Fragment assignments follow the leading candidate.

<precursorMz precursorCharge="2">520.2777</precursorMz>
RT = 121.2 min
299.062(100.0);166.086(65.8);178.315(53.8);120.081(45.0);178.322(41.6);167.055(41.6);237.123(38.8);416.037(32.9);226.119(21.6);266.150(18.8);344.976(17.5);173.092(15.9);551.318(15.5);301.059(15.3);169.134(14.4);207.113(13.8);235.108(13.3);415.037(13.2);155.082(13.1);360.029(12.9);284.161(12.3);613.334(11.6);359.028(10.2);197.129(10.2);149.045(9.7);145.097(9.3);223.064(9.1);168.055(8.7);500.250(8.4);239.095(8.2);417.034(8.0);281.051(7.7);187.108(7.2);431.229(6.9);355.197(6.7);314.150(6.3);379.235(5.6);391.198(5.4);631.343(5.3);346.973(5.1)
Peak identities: y1 = 166.086 | immonium F = 120.081 | y2 = 237.123 | internal-SPV-18 = 266.150 | a2 = 207.113 | b2 = 235.108 | internal-SPV = 284.161 | b6-18 = 613.334 | b5-18 = 500.250 | b4 = 431.229 | b3-18 = 314.150 | y4-18 = 391.198 | b6 = 631.343
Interpretation: FSPVSIATAF
Assignment confidence: 99%
Mods: none; Elemental formula: C50H74N10O14; Monoisotopic mass: 1038.5386 Da; Backbone bonds with an ion: 5 of 9; Source protein: Alpha-1-antitrypsin (SERPINA1, P01009); Location: 76-85; Taxon: Homo sapiens

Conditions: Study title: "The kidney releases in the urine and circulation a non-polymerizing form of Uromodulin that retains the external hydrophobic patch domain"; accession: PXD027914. The sample is from Homo sapiens. Recorded for this sample: method: Orbitrap Fusion Lumos, chymotrypsin digest, EThcD. The enzyme used for digestion was chymotrypsin. Method used for fragmentation: HCD.